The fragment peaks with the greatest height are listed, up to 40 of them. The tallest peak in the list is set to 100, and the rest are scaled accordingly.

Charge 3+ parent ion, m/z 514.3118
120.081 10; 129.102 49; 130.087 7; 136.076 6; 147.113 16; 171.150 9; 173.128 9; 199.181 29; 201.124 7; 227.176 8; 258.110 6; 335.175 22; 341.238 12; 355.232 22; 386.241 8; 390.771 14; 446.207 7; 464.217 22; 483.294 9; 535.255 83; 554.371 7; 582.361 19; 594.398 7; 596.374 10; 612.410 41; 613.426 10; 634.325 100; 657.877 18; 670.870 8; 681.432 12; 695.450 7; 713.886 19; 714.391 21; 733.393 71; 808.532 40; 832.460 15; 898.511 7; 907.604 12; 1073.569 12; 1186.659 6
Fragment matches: y1-H2O+ 129.102 | y1-NH3+ 130.087 | y1+ 147.113 | internal-IS-CO 173.128 | a2+ 199.181 | internal-IS 201.124 | b2+ 227.176 | internal-AEG 258.110 | y3+ 335.175 | b7++ 355.232 | internal-KISG 386.241 | y4-H2O+ 446.207 | y4+ 464.217 | y5+ 535.255 | b6-H2O+ 594.398 | b6+ 612.410 | y6+ 634.325 | y13++ 657.877 | y7+ 733.393 | b8+ 808.532 | y8+ 832.460 | b9+ 907.604 | y11+ 1073.569 | y12+ 1186.659
Interpretation: IIKISGPVVVAEGMK
How sure: almost certain, 99%
Modified residues: none
Monoisotopic mass: 1539.9058 Da
Matched intensity: 78%
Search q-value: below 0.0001
Protein: A-type ATP synthase subunit A (atpA, Q6LYE7)
Residues: 6-20
Organism: Methanococcus maripaludis
Neutral mass: 1539.914 Da
Order taken from the database: S5-G6, G13-M14

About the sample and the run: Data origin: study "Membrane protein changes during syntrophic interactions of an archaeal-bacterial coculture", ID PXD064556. Organisms in this study: Nitratidesulfovibrio vulgaris str. Hildenborough and Methanococcus maripaludis S2. Sample details: treatment: monoculture; material: whole cells; medium: CCMA medium, anaerobic, 37 °C; time: stationary phase. Cleaved with trypsin. The measurements used Orbitrap Exploris 480 as the mass spectrometer and HCD for fragmentation.